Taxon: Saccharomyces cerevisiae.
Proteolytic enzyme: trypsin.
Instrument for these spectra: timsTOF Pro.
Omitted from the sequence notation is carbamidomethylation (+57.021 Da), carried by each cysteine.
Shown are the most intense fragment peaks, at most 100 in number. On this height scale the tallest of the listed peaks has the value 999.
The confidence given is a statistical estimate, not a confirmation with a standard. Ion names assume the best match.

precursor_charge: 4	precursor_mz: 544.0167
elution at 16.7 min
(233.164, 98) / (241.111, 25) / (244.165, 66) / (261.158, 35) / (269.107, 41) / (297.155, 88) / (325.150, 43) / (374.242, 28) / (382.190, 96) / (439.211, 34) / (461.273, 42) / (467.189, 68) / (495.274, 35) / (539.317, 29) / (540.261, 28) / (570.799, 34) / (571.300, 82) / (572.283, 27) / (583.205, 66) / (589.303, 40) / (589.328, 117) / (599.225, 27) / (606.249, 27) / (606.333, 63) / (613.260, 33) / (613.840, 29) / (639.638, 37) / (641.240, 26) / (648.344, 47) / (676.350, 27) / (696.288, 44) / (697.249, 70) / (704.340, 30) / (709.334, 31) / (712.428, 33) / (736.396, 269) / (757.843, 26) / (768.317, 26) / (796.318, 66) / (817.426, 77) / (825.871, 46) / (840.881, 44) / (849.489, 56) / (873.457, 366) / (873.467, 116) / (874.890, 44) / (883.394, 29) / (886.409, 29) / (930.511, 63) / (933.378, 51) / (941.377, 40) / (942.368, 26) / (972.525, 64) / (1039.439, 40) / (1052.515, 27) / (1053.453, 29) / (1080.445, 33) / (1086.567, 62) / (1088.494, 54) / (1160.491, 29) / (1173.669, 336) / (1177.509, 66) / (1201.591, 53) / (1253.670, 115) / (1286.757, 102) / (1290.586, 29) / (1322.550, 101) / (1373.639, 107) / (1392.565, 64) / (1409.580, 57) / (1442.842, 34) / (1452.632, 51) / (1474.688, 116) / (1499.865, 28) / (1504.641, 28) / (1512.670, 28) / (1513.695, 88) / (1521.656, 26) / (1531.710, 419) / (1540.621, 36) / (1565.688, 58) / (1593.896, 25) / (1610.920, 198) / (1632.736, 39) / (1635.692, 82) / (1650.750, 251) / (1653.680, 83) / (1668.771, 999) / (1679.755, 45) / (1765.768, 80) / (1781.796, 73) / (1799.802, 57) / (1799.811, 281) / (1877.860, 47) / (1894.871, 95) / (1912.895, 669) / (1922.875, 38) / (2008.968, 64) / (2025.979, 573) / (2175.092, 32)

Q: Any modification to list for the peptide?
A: No, none to report.

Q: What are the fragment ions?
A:
- 461.273: y4
- 589.328: y5
- 736.396: y6
- 873.457: y7
- 972.525: y8
- 1086.567: y9
- 1201.591: y10
- 1373.639: y12
- 1474.688: y13
- 1531.710: y14
- 1668.771: y15
- 1799.811: y16
- 1912.895: y17
- 2025.979: y18
- 261.158: b2
- 374.242: b3
- 1513.695: y14-H2O
- 757.843: y14-NH3++
- 1650.750: y15-H2O
- 1781.796: y16-H2O
- 1894.871: y17-H2O
- 233.164: a2
- 241.111: internal-MH-CO
- 269.107: internal-MH
- 382.190: internal-LMH
- 439.211: internal-LMHG
- 495.274: internal-LLMH

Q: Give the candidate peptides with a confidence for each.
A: FLLMHGTGDDNVHFQNSLK, probability 99%